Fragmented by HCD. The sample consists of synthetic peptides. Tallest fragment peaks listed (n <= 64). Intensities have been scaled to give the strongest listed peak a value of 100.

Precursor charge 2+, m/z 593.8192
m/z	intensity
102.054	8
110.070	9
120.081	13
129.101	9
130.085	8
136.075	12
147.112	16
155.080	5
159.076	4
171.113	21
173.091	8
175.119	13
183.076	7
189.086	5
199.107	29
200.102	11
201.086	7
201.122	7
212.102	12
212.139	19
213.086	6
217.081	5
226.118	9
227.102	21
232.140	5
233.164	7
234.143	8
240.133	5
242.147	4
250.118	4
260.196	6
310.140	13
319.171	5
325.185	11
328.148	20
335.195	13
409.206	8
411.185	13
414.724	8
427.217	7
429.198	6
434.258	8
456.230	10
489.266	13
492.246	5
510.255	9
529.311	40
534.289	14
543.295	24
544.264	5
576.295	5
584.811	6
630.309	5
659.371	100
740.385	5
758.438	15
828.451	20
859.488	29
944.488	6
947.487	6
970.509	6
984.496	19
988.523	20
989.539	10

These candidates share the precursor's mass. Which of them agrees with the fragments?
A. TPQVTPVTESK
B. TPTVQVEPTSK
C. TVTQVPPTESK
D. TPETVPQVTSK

The answer is D. b and y ions that find a matching peak: 5 for A, 6 for B, 4 for C and 12 for D.

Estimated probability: 0.99
Ion assignments: 102.05 = E immonium; 129.10 = y1-H2O; 130.09 = y1-NH3; 147.11 = y1; 171.11 = a2; 189.09 = int. TS; 199.11 = b2; 201.12 = int. TV; 226.12 = int. PQ; 227.10 = int. PE; 234.14 = y2; 310.14 = b3-H2O; 325.19 = int. VPQ; 328.15 = b3; 335.20 = y3; 411.19 = b4-H2O; 427.22 = int. PETV; 429.20 = b4; 434.26 = y4; 510.26 = b5-H2O; 534.29 = y10-H2O(2+); 543.30 = y10(2+); 584.81 = p-H2O(2+); 659.37 = y6; 758.44 = y7; 859.49 = y8; 970.51 = y9-H2O; 988.52 = y9